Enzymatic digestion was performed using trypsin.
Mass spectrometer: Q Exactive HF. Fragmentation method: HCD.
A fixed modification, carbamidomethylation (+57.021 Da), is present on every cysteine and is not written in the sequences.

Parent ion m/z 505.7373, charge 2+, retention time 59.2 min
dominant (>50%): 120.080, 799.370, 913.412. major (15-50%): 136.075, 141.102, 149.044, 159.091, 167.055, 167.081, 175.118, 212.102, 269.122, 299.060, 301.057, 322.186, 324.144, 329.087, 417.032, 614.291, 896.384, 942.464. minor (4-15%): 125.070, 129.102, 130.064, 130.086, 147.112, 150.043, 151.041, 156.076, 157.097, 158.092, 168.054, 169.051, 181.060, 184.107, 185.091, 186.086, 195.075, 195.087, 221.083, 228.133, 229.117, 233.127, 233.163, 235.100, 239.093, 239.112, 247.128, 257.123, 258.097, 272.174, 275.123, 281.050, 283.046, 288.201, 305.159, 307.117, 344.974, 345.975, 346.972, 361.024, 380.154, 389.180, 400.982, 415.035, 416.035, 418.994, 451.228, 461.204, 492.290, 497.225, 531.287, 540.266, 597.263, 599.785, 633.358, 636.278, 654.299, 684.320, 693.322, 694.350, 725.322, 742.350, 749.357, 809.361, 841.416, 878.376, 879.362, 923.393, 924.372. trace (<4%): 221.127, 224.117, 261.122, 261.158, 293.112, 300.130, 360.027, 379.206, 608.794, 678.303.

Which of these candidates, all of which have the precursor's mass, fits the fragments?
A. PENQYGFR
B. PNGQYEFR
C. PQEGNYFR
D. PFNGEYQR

PNGQYEFR, option B.

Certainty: 99%
What each peak is:
m/z 175.118: y1
m/z 322.186: y2
m/z 451.228: y3
m/z 614.291: y4
m/z 742.350: y5
m/z 799.370: y6
m/z 913.412: y7
m/z 212.102: b2
m/z 269.122: b3
m/z 158.092: y1-NH3
m/z 305.159: y2-NH3
m/z 597.263: y4-NH3
m/z 725.322: y5-NH3
m/z 896.384: y7-NH3
m/z 195.075: b2-NH3
m/z 380.154: b4-NH3
m/z 184.107: a2
m/z 497.225: parent-NH3++
m/z 186.086: int GQ
m/z 293.112: int YE
m/z 300.130: int NGQ
m/z 120.080: immonium F
m/z 136.075: immonium Y